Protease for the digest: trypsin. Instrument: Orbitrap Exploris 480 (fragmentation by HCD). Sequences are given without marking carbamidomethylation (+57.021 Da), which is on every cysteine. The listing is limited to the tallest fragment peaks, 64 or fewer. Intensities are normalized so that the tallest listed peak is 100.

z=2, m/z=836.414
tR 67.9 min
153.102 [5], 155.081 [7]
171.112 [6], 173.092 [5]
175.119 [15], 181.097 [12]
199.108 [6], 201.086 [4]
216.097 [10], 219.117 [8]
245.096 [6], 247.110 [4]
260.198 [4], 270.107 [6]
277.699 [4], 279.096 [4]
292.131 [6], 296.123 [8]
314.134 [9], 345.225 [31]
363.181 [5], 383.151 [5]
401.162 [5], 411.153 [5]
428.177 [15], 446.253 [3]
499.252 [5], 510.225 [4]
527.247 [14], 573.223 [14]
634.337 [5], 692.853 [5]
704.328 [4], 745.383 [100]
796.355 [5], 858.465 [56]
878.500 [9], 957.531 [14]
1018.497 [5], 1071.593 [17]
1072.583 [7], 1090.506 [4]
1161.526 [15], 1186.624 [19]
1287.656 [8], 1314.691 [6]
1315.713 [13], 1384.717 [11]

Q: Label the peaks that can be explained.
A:
m/z 171.112: internal GI
m/z 173.092: a2
m/z 175.119: y1
m/z 181.097: internal PT-H2O
m/z 199.108: internal PT
m/z 201.086: b2
m/z 270.107: b3-H2O
m/z 296.123: internal PTD-H2O
m/z 314.134: internal PTD
m/z 345.225: y3
m/z 428.177: internal PTDN
m/z 527.247: internal PTDNV
m/z 692.853: y13^2
m/z 745.383: y7
m/z 796.355: b8-H2O
m/z 858.465: y8
m/z 957.531: y9
m/z 1071.593: y10
m/z 1186.624: y11
m/z 1287.656: y12
m/z 1384.717: y13

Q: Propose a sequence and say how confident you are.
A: EASPTDNVLPSTDGIR (99%)

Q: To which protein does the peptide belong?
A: Lipoprotein (Rmet_1069, Q1LPH1), residues 92 to 107.

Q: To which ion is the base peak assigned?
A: Ion: y7. m/z: 745.383. Corresponds to the last 7 residues (PSTDGIR), charge 1+.

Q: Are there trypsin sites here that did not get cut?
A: It has none.

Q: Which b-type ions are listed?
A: b2.